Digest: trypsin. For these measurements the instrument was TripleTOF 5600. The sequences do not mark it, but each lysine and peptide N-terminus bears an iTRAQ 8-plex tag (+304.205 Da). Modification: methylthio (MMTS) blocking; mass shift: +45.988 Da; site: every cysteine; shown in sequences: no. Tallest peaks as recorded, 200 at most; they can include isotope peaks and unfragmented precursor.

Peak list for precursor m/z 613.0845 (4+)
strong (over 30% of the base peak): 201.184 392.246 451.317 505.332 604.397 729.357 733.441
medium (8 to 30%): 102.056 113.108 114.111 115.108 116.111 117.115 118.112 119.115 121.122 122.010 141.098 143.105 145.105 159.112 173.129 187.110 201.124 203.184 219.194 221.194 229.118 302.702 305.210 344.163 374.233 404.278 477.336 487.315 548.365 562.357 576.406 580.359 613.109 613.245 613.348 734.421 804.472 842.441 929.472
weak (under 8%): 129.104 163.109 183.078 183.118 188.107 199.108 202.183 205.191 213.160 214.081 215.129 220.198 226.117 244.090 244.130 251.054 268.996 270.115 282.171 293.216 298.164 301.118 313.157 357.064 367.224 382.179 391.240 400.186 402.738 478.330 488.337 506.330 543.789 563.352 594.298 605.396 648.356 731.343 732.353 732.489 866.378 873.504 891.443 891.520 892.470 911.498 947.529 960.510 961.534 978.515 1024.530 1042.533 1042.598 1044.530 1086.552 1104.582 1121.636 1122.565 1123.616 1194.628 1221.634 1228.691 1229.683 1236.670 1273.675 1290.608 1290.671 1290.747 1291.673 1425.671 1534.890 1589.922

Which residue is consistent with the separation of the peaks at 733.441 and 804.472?
The two peaks differ by 71.031; this matches alanine (A), residue mass 71.037.

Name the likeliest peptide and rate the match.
{"SLVEASSSGVSVLSLCEK": "99%"}

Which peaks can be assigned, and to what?
y1 451.317
y2 580.359
y3 729.357
y4 842.441
y5 929.472
b1 392.246
b2 505.332
b3 604.397
b4 733.441
b5 804.472
y2-H2O 562.357
y2-NH3++ 282.171
y7-H2O 1123.616
b2-H2O 487.315
b6-H2O 873.504
b9-H2O 1104.582
b11-H2O 1290.671
a2 477.336
a3 576.406
internal-VS-CO 159.112
internal-LS-CO 173.129
internal-VS 187.110
internal-LS 201.124
internal-LV 213.160
internal-SGV-H2O 226.117
internal-VE 229.118
internal-SGV 244.130
imm E 102.056
reporter 113.108
reporter 114.111
reporter 115.108
reporter 116.111
reporter 117.115
reporter 118.112
reporter 119.115
reporter 121.122
b3 isotope 605.396

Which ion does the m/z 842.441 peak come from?
The peak at m/z 842.441 belongs to y4, i.e. the last 4 residues (LCEK), charge 1+.

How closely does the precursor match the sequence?
Compared with the calculated m/z (613.0839), the error amounts to +1.0 ppm.

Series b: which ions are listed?
b1, b2, b3, b4 and b5.